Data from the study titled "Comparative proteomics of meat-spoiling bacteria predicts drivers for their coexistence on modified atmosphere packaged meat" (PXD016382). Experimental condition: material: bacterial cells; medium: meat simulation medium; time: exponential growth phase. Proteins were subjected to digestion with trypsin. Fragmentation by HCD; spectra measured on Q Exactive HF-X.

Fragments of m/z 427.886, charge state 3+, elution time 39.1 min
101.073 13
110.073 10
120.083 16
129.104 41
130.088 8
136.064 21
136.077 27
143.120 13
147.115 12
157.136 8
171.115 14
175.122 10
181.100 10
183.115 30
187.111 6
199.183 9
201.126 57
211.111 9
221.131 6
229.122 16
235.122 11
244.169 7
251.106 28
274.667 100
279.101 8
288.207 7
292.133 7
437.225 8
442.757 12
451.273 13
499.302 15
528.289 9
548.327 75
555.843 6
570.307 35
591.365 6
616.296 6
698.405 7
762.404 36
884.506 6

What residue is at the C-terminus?
Lysine, i.e. K.

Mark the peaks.
y1 = 147.115; y3++ = 183.115; y4 = 528.289; y6 = 762.404; b2 = 229.122; y1-H2O = 129.104; y1-NH3 = 130.088; y7-NH3++ = 437.225; b2-H2O = 211.111; a2 = 201.126; int PHYFA = 616.296; imm. Q = 101.073; imm. H = 110.073; imm. F = 120.083; imm. Y = 136.077

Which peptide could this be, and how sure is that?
{"LDYQPHYFAK": "secure"}